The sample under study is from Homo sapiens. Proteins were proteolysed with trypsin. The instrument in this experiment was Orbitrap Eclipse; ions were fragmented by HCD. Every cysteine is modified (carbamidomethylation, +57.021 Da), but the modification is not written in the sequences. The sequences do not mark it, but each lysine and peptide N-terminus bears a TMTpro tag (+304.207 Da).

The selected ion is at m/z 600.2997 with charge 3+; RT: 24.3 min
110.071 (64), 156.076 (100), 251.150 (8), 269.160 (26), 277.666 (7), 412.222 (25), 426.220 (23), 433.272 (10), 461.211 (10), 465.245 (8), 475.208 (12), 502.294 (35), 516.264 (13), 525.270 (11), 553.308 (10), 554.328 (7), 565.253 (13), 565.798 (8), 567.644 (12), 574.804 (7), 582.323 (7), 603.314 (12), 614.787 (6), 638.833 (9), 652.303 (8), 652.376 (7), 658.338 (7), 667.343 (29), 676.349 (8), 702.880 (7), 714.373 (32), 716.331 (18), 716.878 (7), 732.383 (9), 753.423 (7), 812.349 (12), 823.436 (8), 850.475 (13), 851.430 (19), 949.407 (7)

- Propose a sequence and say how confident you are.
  {"QS(ph)PDHPTVGAGVLH": 0.99}

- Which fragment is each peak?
  - 110.071: imm(H)
- 156.076: y1
- 251.150: y2-H2O
- 269.160: y2
- 426.220: b5-H3PO4++
- 433.272: b1
- 475.208: b5++
- 502.294: b2-H3PO4
- 525.270: b7-H3PO4++
- 553.308: y6
- 565.253: b7-H2O++
- 574.804: b8-H3PO4++
- 603.314: b9-H3PO4++
- 614.787: b8-H2O++
- 638.833: b10-H3PO4++
- 652.303: b9++
- 652.376: y7
- 667.343: b11-H3PO4++
- 714.373: b4-H3PO4
- 716.331: b11++
- 716.878: b12-H3PO4++
- 753.423: y8
- 812.349: b4
- 850.475: y9
- 851.430: b5-H3PO4
- 949.407: b5

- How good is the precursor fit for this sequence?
  Expected m/z 600.2985; deviation +2.1 ppm.

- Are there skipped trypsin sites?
  Missed cleavages: none.

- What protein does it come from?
  Microtubule-associated protein 1B (MAP1B, P46821), residues 1665 to 1678.